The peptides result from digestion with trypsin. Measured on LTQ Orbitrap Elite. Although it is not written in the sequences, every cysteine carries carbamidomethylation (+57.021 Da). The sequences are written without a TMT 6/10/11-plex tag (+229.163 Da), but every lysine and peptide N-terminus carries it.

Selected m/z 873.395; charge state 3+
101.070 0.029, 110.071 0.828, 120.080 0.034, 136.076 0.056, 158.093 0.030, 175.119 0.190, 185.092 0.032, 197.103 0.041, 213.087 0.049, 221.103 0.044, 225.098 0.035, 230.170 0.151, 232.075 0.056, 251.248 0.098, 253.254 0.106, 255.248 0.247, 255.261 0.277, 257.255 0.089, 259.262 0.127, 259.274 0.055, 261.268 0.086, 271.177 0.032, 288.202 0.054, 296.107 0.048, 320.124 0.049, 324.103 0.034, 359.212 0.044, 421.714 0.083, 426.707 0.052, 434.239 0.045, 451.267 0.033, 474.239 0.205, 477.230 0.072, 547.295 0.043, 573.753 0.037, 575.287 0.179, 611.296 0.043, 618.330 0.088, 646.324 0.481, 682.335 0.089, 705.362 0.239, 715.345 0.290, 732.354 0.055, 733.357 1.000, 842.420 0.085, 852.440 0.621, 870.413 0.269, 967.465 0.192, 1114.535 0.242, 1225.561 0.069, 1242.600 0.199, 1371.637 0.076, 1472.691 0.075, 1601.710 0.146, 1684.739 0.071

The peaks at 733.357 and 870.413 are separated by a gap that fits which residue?
The spacing comes out at 137.056. That corresponds to histidine (H), residue mass 137.059.

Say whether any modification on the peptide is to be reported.
Yes. Modification entry: oxidation on M7.

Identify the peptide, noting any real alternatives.
  EDTASHM[Oxidation]ETEQFDGIACYLR (prob. 99%)

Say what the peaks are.
  101.070 immonium Q
  110.071 immonium H
  120.080 immonium F
  136.076 immonium Y
  158.093 y1-NH3+
  175.119 y1+
  197.103 internal SH-CO
  225.098 internal SH
  230.170 intact tag
  232.075 internal AC
  271.177 y2-NH3+
  288.202 y2+
  296.107 internal CY-CO
  320.124 internal FDG
  324.103 internal CY
  359.212 b1+
  426.707 b6-H2O++
  434.239 y3-NH3+
  451.267 y3+
  474.239 b2+
  547.295 a3+
  573.753 b8++
  575.287 b3+
  611.296 y4+
  618.330 a4+
  646.324 b4+
  682.335 y5+
  705.362 a5+
  715.345 b5-H2O+
  733.357 b5+
  842.420 a6+
  852.440 y7+
  870.413 b6+
  967.465 y8+
  1114.535 y9+
  1225.561 y10-NH3+
  1242.600 y10+
  1371.637 y11+
  1472.691 y12+